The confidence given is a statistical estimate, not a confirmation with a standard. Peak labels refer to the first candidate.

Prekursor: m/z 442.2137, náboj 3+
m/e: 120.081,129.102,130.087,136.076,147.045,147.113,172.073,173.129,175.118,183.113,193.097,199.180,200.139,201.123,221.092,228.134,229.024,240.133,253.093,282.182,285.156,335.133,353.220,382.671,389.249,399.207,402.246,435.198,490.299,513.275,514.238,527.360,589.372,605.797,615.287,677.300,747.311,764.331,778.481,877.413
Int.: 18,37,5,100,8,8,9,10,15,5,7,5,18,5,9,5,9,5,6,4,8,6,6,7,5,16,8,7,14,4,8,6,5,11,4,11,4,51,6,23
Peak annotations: imm(Y) (136.076); int(GN) (172.073); int(IS-CO) (173.129); y1 (175.118); int(IS-H2O) (183.113); a2 (193.097); int(NI-CO) (200.139); int(IS) (201.123); b2 (221.092); int(NI) (228.134); int(DH) (253.093); int(GNI) (285.156); b3 (335.133); y6++ (382.671); y3 (399.207); y4 (514.238); y5 (677.300); y6-NH3 (747.311); y6 (764.331); y7 (877.413)
Likeliest peptide: YGNIISYDHSR (prob. 0.99)
Modified residues: none
Monoisotopic mass: 1323.6208 Da
Matched intensity: 65%
Protein: Receptor-type tyrosine-protein phosphatase T (PTPRT, O14522)
Location: 918-928

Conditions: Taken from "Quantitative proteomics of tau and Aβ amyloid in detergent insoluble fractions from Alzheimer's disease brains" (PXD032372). Sample species: Homo sapiens. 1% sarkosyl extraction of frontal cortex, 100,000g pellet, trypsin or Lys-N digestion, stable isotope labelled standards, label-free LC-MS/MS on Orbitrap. The sample: material: frontal cortex; clinical group: Alzheimer's disease. Digestion: trypsin. The fragmentation method was HCD, and the measurements were made on Orbitrap Eclipse.